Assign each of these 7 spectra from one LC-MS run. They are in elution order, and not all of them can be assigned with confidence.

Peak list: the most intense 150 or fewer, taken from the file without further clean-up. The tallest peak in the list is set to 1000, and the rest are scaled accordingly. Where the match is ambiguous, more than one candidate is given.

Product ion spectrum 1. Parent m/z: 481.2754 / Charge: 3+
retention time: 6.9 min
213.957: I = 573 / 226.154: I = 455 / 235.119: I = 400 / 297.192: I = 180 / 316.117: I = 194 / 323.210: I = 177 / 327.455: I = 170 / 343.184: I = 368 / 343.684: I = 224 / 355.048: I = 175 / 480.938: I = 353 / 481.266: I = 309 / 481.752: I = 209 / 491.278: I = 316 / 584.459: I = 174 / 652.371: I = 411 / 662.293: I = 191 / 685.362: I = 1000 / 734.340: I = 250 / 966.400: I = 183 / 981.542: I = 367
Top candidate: HPPKPAKPEK(ac)NR with an M+1 precursor (prob. 0.85)
Backbone bonds with an ion: 4 of 11; Observed mass: 1440.804 Da (M+1 peak)
Matched peaks: 226.154 is internal PK; 235.119 is b2; 297.192 is internal KPA; 323.210 is internal PPK; 343.184 is y5^2+; 343.684 is y5^2+ isotope; 480.938 is prec^3+; 491.278 is y8^2+; 652.371 is y11^2+; 685.362 is y5; 981.542 is y8

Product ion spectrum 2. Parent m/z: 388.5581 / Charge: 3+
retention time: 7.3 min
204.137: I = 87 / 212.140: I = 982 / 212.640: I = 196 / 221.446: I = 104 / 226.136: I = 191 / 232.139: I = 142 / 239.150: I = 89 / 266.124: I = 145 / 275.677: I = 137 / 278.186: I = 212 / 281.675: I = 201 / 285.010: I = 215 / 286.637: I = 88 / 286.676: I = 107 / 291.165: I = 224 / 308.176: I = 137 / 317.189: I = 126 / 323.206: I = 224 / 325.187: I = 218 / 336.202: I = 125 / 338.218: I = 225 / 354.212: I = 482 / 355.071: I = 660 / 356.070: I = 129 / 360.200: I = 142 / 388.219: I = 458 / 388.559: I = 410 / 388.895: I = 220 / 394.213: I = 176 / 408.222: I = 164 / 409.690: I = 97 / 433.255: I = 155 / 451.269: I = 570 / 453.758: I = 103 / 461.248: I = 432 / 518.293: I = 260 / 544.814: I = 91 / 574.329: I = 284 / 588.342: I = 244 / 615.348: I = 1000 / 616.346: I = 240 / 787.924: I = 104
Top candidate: AGKPPPPGK(ac)SGK with an M+1 precursor (prob. 0.98)
Backbone bonds with an ion: 7 of 11; Observed mass: 1162.652 Da (M+1 peak)
Matched peaks: 204.137 is y2; 226.136 is b5^2+; 239.150 is b3-18; 291.165 is y3; 308.176 is y6^2+; 323.206 is internal KPP; 325.187 is internal PGK(ac); 336.202 is b4-18; 354.212 is b4; 433.255 is b5-18; 451.269 is b5; 453.758 is y9^2+; 518.293 is y5; 615.348 is y6; 616.346 is internal PPPPGK(ac)

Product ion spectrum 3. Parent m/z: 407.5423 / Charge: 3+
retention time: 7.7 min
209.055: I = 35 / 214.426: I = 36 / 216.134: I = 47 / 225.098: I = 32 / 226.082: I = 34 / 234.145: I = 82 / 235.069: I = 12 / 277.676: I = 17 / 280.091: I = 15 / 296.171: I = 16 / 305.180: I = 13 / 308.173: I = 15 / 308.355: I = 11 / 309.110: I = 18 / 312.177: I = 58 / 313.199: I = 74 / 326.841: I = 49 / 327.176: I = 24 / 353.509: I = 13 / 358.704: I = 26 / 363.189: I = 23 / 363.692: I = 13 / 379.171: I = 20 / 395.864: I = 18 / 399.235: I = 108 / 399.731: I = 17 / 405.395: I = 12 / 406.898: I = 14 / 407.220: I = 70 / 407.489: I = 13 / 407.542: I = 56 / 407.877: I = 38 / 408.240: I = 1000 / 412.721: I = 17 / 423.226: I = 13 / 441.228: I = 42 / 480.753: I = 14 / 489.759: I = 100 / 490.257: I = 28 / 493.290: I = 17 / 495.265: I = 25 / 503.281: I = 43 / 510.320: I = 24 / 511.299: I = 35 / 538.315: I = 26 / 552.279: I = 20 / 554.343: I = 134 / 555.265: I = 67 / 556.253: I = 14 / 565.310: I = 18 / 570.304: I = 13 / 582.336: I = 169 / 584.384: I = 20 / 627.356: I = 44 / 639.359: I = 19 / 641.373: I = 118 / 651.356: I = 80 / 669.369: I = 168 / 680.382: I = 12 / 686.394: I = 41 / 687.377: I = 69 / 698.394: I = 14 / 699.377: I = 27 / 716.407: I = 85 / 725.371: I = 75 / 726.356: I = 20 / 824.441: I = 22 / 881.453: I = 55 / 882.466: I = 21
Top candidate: QNPGVK(ac)NEHR (prob. 0.99)
Backbone bonds with an ion: 7 of 9; Observed mass: 1219.605 Da
Matched peaks: 225.098 is b2-18; 226.082 is b2-17; 312.177 is y2; 326.841 is y8^3+; 327.176 is y8^3+ isotope; 363.189 is y5^2+; 363.692 is y5^2+ isotope; 379.171 is b4-18; 407.542 is prec^3+; 407.877 is prec^3+ isotope; 412.721 is y6^2+; 441.228 is y3; 480.753 is y8-18^2+; 489.759 is y8^2+; 490.257 is y8^2+ isotope; 555.265 is y4; 725.371 is y5; 824.441 is y6; 881.453 is y7

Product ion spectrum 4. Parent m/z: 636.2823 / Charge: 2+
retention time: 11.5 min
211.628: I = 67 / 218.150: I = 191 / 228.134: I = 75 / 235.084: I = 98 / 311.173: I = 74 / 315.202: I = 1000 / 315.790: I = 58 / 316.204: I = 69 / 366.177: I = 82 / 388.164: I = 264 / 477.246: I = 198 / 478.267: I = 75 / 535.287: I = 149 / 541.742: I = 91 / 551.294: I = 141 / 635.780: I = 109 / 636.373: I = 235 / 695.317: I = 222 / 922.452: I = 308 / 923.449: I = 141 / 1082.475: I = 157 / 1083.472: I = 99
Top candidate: STC(cam)GK(ac)C(cam)GYPAK with an M+1 precursor (prob. 0.99)
Backbone bonds with an ion: 7 of 10; Observed mass: 1270.550 Da (M+1 peak)
Matched peaks: 218.150 is y2; 228.134 is internal GK(ac); 315.202 is y3; 316.204 is y3 isotope; 388.164 is internal C(cam)GK(ac); 478.267 is y4; 535.287 is y5; 541.742 is y9^2+; 635.780 is prec^2+; 695.317 is y6; 922.452 is y8; 923.449 is y8 isotope; 1082.475 is y9; 1083.472 is y9 isotope

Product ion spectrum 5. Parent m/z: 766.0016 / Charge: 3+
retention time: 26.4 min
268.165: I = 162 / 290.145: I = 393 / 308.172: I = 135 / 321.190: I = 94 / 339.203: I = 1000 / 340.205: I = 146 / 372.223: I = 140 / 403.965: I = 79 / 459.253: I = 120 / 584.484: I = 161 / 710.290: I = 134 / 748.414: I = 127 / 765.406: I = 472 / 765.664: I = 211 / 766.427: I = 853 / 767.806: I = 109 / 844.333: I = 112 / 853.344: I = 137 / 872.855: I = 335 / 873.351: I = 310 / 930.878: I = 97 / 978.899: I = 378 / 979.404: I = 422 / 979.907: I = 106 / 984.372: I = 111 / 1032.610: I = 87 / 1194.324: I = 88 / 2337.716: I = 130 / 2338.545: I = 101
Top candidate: APK(ac)PDGPGGGPGGSHMGGNYGDDR with an M+1 precursor (prob. 0.90)
Backbone bonds with an ion: 6 of 23; Observed mass: 2294.983 Da (M+1 peak)
Matched peaks: 268.165 is internal PK(ac); 290.145 is y2; 321.190 is b3-18; 339.203 is b3; 340.205 is b3 isotope; 710.290 is y14^2+; 765.664 is prec^3+; 853.344 is y8; 872.855 is y19^2+; 873.351 is y19^2+ isotope; 978.899 is y21^2+; 979.404 is y21^2+ isotope; 979.907 is y21^2+ 2nd isotope; 984.372 is y9

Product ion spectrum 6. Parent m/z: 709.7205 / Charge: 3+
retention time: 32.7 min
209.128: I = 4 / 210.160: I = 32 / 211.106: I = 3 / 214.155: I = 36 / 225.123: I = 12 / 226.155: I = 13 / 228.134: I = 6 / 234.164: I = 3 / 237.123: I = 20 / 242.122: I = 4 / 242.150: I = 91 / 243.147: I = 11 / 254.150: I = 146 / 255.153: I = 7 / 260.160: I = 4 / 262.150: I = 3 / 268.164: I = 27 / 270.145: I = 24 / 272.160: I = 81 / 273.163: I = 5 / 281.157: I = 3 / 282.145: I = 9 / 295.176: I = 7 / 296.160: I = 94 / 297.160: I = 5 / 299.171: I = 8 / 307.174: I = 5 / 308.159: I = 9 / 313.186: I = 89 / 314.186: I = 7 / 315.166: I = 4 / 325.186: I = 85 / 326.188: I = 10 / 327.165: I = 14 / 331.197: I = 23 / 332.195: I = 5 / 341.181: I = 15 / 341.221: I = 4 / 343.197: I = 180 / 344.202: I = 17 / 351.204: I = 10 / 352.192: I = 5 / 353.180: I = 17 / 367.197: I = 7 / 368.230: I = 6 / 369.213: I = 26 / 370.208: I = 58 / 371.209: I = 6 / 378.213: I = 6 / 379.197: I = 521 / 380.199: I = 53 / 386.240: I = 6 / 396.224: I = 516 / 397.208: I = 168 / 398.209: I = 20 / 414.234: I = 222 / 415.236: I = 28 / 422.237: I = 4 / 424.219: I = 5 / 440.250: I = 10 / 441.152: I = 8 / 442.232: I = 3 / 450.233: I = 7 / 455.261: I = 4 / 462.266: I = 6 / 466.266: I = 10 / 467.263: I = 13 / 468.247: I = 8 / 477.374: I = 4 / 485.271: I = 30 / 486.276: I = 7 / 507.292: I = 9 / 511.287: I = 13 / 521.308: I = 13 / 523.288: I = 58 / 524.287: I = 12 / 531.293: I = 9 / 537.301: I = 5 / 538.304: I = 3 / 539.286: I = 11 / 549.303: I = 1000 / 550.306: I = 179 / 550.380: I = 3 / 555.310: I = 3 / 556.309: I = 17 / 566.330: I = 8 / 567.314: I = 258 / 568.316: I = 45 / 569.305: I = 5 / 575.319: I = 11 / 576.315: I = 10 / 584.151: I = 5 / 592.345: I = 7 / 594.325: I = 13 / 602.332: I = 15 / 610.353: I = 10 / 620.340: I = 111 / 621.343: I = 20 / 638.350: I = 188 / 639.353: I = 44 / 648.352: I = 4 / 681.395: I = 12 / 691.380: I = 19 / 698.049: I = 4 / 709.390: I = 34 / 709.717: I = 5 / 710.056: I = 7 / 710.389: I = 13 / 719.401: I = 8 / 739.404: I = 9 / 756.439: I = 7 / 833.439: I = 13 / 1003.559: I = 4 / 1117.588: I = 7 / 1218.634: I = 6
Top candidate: VAVVNPQPQQWSKMSVKK(lac) with an M+1 precursor (prob. 0.25); or VAVVNPQPQQWSK(lac)MSVKK with an M+1 precursor (prob. 0.10); or VAVVNPQPQQWSKMSVK(lac)K with an M+1 precursor (prob. 0.05)
Localization is not certain.
Observed mass: 2126.140 Da (M+1 peak)
Matched peaks (top candidate): 440.250 is y7^2+; 466.266 is b5-17; 691.380 is b7-17; 709.390 is prec^3+

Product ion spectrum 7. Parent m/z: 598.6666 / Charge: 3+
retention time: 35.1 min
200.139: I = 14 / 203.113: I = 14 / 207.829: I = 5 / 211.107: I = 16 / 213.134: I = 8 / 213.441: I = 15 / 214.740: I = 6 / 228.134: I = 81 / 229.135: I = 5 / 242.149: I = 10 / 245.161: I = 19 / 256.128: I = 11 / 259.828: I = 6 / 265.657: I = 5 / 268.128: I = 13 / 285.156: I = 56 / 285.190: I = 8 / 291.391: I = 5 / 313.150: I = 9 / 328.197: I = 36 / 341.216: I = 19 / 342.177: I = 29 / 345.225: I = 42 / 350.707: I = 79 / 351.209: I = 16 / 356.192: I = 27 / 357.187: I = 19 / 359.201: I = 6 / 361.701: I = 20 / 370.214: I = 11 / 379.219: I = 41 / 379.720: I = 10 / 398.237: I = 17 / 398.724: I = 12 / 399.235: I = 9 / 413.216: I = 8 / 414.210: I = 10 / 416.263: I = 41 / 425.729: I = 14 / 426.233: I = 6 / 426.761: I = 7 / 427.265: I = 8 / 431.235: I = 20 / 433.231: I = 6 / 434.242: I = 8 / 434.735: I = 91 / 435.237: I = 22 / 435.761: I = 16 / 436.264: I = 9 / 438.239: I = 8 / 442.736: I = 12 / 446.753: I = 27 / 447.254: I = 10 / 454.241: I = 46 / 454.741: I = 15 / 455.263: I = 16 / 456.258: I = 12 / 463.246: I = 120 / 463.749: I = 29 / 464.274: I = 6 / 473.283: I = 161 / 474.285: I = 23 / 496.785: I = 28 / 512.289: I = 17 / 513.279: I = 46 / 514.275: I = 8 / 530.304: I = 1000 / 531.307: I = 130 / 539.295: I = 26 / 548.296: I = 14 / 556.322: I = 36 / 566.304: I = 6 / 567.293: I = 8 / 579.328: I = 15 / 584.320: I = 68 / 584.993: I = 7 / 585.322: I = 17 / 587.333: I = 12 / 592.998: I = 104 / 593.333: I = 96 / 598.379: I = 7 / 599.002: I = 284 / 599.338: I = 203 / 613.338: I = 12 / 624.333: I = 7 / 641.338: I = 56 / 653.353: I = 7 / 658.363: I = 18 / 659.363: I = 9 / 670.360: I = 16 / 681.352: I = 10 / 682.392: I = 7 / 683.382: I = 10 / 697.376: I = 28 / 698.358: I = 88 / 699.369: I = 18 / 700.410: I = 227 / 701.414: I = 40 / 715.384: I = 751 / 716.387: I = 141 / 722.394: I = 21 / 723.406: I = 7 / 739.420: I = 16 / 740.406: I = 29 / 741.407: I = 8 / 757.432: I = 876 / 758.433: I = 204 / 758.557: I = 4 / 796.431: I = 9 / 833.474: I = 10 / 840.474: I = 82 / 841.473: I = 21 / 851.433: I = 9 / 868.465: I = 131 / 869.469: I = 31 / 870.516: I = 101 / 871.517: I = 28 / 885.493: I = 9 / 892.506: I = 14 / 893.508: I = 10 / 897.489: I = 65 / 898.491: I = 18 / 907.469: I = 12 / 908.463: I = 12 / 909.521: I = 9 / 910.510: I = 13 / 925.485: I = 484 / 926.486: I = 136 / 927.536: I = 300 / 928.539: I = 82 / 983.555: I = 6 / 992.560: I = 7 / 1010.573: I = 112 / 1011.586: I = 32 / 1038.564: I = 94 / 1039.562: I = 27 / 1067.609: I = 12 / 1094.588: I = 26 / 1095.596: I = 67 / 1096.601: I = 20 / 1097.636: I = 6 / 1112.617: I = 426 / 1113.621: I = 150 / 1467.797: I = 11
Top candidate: unassigned
Observed mass: 1792.978 Da

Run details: Organism: Homo sapiens. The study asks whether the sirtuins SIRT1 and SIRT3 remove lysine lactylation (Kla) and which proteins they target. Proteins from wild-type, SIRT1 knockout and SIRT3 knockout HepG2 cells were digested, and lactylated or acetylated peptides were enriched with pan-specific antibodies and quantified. Experimental condition: strain: HepG2; material: cells; health: hepatoblastoma; genotype: wild type; extract: lysine acetylation peptide enrichment (pan anti-Kac). Proteins were cut into peptides with trypsin. MS instrument: Q Exactive HF | fragmentation: HCD.